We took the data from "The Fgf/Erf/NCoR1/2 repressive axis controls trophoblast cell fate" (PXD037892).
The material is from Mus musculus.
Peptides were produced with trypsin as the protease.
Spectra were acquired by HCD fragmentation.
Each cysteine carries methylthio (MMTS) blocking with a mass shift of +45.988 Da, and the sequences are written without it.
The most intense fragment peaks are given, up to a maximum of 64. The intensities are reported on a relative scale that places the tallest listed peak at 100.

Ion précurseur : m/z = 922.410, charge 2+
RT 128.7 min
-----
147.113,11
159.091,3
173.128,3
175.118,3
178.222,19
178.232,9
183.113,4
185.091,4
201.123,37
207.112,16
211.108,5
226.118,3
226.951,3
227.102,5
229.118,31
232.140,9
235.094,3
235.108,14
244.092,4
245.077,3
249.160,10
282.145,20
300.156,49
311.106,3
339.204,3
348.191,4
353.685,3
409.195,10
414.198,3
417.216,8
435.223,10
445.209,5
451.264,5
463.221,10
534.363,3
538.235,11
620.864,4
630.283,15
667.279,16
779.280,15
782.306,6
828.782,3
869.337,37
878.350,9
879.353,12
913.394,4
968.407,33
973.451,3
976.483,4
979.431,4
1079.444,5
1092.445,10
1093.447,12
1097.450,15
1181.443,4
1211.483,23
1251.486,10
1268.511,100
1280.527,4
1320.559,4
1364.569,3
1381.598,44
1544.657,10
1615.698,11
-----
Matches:
1) EVAYLGNEVSDEECLK, probability 0.99
Modifications: only the fixed ones
Calculated monoisotopic mass: 1842.8016 Da
Matched intensity: 73%
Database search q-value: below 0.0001
Protein: N-acylneuraminate cytidylyltransferase (Cmas, Q99KK2)
Location: 365-380
Organism: Mus musculus
Measured neutral mass: 1842.805 Da
Residues the ladder does not order: E1-V2, C14-L15
Matched peaks:
147.113,y1
201.123,a2
207.112,internal AY-CO
211.108,b2-H2O
229.118,b2
235.108,internal AY
244.092,internal NE
245.077,internal DE
282.145,b3-H2O
300.156,b3
348.191,internal AYL
409.195,y3
414.198,internal LGNE
435.223,a4
445.209,b4-H2O
463.221,b4
538.235,y4
667.279,y5
782.306,y6
869.337,y7
968.407,y8
1079.444,y9-H2O
1097.450,y9
1211.483,y10
1251.486,y11-NH3
1268.511,y11
1364.569,y12-NH3
1381.598,y12
1544.657,y13
1615.698,y14